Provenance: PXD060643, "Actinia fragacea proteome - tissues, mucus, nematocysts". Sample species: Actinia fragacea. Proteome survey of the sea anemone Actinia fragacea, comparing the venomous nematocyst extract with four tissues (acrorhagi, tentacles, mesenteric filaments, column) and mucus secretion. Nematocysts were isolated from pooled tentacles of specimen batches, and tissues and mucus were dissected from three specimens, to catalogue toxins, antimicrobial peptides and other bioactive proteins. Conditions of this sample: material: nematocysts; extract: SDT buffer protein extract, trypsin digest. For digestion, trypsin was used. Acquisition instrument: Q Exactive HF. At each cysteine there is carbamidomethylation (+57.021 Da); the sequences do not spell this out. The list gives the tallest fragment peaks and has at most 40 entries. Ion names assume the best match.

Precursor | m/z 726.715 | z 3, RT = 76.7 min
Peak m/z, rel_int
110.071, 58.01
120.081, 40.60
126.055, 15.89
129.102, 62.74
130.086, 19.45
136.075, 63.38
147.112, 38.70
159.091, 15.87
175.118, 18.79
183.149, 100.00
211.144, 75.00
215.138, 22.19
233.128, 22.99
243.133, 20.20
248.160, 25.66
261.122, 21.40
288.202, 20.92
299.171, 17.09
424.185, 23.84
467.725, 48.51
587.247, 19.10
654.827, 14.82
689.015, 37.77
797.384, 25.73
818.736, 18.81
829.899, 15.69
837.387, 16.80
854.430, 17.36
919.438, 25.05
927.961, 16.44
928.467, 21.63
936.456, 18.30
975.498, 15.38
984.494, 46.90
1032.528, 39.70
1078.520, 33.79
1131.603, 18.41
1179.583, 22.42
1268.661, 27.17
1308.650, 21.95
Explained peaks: 110.071 Imm-H, 129.102 y1-H2O+, 130.086 y1-NH3+, 136.075 Imm-Y, 147.112 y1+, 183.149 a2+, 211.144 b2+, 233.128 internal PY-CO, 248.160 y2+, 261.122 internal PY, 424.185 internal PYY, 587.247 internal PYYY, 689.015 y17+++, 797.384 b6+, 837.387 internal PYYYIH, 854.430 y14++, 919.438 y8+, 984.494 y16++, 1032.528 y9+, 1131.603 y10+, 1268.661 y11+
Candidate: IPPYYYIHVLDQNTNVTK
Assignment confidence: 99%
Alternatives: none in contention
Monoisotopic mass: 2177.1157 Da | Matched intensity: 65% | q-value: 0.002 | Observed mass: 2177.123 Da